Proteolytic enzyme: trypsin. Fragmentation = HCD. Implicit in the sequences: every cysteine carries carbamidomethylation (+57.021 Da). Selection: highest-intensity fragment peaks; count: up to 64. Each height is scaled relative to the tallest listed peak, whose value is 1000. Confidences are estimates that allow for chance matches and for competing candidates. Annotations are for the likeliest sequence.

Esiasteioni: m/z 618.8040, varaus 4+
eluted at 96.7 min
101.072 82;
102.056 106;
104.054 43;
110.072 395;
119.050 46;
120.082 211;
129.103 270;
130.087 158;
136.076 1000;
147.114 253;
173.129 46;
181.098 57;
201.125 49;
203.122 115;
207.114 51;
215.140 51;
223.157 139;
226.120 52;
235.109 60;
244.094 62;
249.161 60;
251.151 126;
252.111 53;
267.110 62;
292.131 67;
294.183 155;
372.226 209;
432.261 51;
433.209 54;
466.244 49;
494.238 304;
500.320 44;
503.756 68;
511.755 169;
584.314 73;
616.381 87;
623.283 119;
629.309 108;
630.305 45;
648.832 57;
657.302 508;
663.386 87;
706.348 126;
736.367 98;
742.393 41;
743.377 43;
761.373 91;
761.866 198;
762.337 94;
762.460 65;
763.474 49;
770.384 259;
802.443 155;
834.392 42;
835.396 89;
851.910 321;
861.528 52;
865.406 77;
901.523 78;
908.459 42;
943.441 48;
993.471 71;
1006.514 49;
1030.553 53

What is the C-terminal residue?
The residue is lysine (K).

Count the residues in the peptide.
Length: 21 residues.

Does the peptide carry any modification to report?
Yes, the peptide bears deamidation on N10.

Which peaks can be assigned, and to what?
y1 +K	147.114
y3 +RE	432.261
y5 +AI	616.381
y7 +GE	802.443
y8 +V	901.523
y9 +E	1030.553
y10++ +H	584.314
y11++ +E	648.832
y12++ +N(+0.98)	706.348
y14++ +YQ	851.910
y15++ +I	908.459
b2 +HI	251.151
b5 +DGA	494.238
b6 +Y	657.302
b7 +I	770.384
y1-H2O	129.103
y1-NH3	130.087
y13-H2O++	761.373
y13-NH3++	761.866
a2	223.157
a5	466.244
a6	629.309
a7	742.393
AY-CO internal	207.114
AY internal	235.109
QN(+0.98) internal	244.094
EH internal	267.110
YQ internal	292.131
imm Q	101.072
imm E	102.056
imm H	110.072
imm Y	136.076

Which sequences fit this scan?
HIDGAYIYQN(+0.98)EHEVGEAIREK [0.98]

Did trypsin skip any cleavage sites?
The peptide has 1, after R19.

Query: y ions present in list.
y1, y3, y5, y7, y8, y9, y10, y11, y12, y14 and y15.

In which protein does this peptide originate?
Aldo-keto reductase family 1 member D1 (AKR1D1, P51857), residues 51 to 71.

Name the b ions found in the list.
b2, b5, b6 and b7.